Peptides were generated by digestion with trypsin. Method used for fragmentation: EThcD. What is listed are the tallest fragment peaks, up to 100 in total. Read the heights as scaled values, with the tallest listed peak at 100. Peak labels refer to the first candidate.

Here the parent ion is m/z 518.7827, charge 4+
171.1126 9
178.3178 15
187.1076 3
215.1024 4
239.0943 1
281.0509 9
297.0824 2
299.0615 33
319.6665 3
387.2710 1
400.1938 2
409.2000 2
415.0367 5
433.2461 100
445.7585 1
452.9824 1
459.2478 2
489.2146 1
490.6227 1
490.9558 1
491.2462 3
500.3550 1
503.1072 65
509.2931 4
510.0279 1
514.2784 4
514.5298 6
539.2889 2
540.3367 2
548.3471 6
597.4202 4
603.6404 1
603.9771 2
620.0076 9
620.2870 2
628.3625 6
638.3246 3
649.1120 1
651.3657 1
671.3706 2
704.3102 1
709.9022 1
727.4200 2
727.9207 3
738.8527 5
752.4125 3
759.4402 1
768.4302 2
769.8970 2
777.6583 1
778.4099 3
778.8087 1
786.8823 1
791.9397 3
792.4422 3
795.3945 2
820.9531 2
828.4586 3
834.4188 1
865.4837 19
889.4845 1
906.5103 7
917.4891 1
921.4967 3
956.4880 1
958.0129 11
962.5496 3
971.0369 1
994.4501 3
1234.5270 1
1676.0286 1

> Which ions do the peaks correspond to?
387.2710 (y3 +LVR) | 500.3550 (y4 +I) | 548.3471 (y10++) | 628.3625 (y11++ +C(cam)) | 490.6227 (y13+++ +TL) | 828.4586 (y15++ +GE) | 620.0076 (y17+++ +TT) | 597.4202 (z5) | 540.3367 (z10++) | 727.4200 (z13++ +TLC(cam)) | 791.9397 (z14++ +E) | 921.4967 (z17++ +TTG) | 971.0369 (z18++ +V) | 215.1024 (b2 +DV) | 704.3102 (b7) | 1234.5270 (b12) | 786.8823 (b15++ +KPI) | 491.2462 (c5) | 620.2870 (c6 +E) | 834.4188 (c8 +TL) | 994.4501 (c9 +C(cam)) | 738.8527 (c14++) | 795.3945 (c15++ +I) | 958.0129 (c18++ +ILV) | 187.1076 (a2) | 514.2784 (p-H2O++++) | 514.5298 (p-NH3++++) | 490.9558 (y13+++ isotope) | 727.9207 (z13++ isotope) | 792.4422 (z14++ isotope)

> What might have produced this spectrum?
DVTTGETLC(cam)DAAKPIILVR
Reliability: 99%